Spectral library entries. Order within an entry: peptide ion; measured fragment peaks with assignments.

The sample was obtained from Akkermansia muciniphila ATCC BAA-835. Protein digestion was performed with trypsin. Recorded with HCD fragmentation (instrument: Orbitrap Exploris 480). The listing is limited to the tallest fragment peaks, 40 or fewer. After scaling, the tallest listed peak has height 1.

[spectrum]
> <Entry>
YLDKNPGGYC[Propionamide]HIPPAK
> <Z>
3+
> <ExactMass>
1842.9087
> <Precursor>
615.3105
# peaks
110.071;0.32 "immonium H"
129.102;0.46 "y1-H2O"
130.086;0.17 "y1-NH3"
136.076;0.64 "immonium Y"
147.059;0.06
147.113;0.18 "y1"
175.119;0.06
218.150;0.07 "y2"
226.118;0.10
244.129;0.13 "int(DK)"
249.159;0.42 "a2"
266.150;0.11 "int(PPA)"
277.154;0.09 "b2"
284.161;0.11
315.203;0.15 "y3"
358.172;0.10 "int(DKN)"
394.243;0.08 "y4-H2O"
412.255;1.00 "y4"
525.340;0.09 "y5"
557.281;0.07 "y10^2+"
560.957;0.07 "y15^3+"
593.822;0.17
605.806;0.31 "y11^2+"
606.835;0.12
609.642;0.07 "precursor-NH3^3+"
634.322;0.14 "b5"
646.297;0.10
660.291;0.15 "b11^2+"
662.396;0.07 "y6"
662.827;0.07 "y12^2+"
702.843;0.07
716.842;0.10 "b12^2+"
727.374;0.06
784.388;0.19 "y14^2+"
799.354;0.24
836.445;0.08 "y7"
840.933;0.07 "y15^2+"
1156.524;0.11
1182.537;0.06 "b10"
1210.607;0.21 "y11"
Reliability: 0.90

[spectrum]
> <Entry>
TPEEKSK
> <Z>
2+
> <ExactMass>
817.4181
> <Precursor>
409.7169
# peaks
104.053;0.06
129.102;0.44 "y1-H2O"
130.086;0.20 "y1-NH3"
131.081;0.11
147.113;0.53 "y1"
159.076;0.20
171.112;0.10 "a2"
175.119;0.07
187.090;0.11
188.103;0.04
199.108;0.10 "b2"
222.614;0.05
232.140;0.34
234.146;0.05 "y2"
235.093;0.23
263.087;0.09
273.117;0.10
278.154;0.25
301.662;0.05 "y5-H2O^2+"
321.155;0.06
321.652;0.07
347.169;0.04
350.189;0.21 "y6-H2O^2+"
356.151;0.04
359.192;1.00 "y6^2+"
374.166;0.06
387.701;0.07
388.213;0.05
400.712;0.18 "precursor-H2O^2+"
444.220;0.53
491.284;0.11 "y4"
545.268;0.16
602.315;0.11 "y5-H2O"
620.326;0.28 "y5"
642.289;0.09
659.315;0.15
699.319;0.06
700.310;0.04
716.329;0.12
717.371;0.22 "y6"
Reliability: 0.98